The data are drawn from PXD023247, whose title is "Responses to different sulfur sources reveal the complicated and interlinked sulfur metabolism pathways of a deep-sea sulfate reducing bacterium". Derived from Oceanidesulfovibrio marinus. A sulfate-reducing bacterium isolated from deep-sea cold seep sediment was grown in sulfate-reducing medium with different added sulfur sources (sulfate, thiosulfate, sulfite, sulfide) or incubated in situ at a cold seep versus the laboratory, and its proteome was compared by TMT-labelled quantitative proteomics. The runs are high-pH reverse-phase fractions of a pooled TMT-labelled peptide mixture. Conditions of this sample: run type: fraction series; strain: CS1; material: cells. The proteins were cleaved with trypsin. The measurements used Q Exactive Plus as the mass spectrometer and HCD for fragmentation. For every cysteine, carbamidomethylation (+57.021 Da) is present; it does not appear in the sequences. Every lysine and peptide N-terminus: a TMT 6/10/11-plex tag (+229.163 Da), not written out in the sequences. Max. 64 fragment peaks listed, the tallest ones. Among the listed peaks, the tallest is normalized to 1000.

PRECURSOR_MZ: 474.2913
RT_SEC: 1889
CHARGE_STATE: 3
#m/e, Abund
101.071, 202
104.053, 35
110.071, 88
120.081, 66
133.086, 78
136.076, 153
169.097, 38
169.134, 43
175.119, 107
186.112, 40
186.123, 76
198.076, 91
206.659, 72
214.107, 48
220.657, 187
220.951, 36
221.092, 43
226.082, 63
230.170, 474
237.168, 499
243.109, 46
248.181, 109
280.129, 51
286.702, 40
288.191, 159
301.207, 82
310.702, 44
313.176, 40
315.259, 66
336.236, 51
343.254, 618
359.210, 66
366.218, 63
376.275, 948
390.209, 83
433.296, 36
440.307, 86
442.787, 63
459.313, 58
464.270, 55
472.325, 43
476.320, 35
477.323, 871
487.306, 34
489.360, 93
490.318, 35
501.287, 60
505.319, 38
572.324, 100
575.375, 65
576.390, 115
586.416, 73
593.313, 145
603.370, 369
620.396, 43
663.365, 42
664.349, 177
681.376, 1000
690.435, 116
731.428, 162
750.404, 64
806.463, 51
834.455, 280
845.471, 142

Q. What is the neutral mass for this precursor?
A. Taking the proton mass 1.00728 off the m/z and then multiplying by 3 gives 1419.852 Da.

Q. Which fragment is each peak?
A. 101.07 [Imm-Q], 136.08 [Imm-Y], 230.17 [whole tag], 243.11 [QN internal], 315.26 [a1], 343.25 [b1], 376.28 [y1], 440.31 [b2], 459.31 [y2-H2O], 477.32 [y2], 575.38 [a3], 576.39 [y3], 603.37 [b3], 690.44 [y4], 731.43 [b4], 845.47 [b5]

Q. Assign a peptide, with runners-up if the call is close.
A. {"LPYQNVTK": "near certain"}

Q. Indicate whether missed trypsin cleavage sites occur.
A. It has none.